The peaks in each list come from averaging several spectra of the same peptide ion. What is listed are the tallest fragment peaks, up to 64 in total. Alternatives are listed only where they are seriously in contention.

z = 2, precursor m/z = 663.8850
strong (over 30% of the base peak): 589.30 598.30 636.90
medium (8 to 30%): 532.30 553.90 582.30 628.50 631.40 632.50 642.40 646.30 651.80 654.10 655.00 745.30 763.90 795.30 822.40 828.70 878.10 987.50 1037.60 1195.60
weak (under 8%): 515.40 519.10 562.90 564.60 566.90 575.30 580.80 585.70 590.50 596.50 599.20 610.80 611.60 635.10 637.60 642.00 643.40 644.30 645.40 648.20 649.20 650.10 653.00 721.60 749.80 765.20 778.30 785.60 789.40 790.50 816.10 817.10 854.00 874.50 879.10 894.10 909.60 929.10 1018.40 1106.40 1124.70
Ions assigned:
532.30 y5
631.40 y6
745.30 y7
874.50 y8
987.50 y9
582.30 b5
795.30 b7
909.60 b8
1037.60 b9
1124.70 b10
1195.60 b11
Candidates:
1) ILLLENVNQSAL (secure)
PTMs: none | Monoisotopic mass: 1325.7555 Da | Intensity explained: 20%

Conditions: Derived from Schizosaccharomyces pombe. Fragmentation method: CID. Expect fragment mass errors of up to 0.5 m/z.